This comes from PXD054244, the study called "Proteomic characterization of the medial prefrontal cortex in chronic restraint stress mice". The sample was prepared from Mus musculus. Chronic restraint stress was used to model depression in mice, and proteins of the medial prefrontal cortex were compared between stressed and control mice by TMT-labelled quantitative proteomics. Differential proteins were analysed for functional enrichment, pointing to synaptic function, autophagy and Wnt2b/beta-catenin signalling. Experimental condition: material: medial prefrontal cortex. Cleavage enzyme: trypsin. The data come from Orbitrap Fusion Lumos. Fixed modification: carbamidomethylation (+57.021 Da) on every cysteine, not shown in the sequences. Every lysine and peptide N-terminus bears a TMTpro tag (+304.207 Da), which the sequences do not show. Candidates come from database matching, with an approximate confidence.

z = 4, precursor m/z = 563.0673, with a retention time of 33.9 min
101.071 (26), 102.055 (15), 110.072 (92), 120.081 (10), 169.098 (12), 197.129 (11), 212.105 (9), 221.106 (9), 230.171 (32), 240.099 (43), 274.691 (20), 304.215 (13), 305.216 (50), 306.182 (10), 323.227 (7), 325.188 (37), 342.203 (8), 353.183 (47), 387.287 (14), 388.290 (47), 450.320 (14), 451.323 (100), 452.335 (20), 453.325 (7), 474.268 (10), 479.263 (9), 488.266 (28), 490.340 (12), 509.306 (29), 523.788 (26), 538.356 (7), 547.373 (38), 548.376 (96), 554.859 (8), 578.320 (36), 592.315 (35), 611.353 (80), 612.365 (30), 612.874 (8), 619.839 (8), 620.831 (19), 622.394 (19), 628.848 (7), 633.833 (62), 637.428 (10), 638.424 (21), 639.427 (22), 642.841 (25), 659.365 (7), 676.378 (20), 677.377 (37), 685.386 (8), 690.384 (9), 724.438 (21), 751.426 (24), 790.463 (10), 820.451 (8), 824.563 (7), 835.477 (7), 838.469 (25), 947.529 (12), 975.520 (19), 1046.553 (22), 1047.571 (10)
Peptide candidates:
1. FGLESHAHTIQICK 99%
Mods: only the fixed ones
Formula: C88[13C]14H163N23[15N]4O27S
Theoretical neutral mass: 2248.2284 Da
Matched intensity: 49%
Backbone bonds with an ion: 11 of 13
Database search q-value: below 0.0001
Source protein: ATP-binding cassette sub-family F member 1 (Abcf1, Q6P542)
Protein positions: 721-734
Protein's organism: Mus musculus
Neutral mass: 2248.240 Da
Peak annotations: 101.071 (imm(Q)), 102.055 (imm(E)), 110.072 (imm(H)), 120.081 (imm(F)), 305.216 (cleaved tag), 306.182 (y2++), 451.323 (y1+), 479.263 (b6-H2O++), 488.266 (b6++), 509.306 (b2+), 523.788 (b7++), 592.315 (b8++), 611.353 (y2+), 622.394 (b3+), 633.833 (b9-H2O++), 642.841 (b9++), 690.384 (b10-H2O++), 724.438 (y3+), 751.426 (b4+), 820.451 (b5-H2O+), 835.477 (y4-NH3+), 838.469 (b5+), 947.529 (a6+), 975.520 (b6+), 1046.553 (b7+)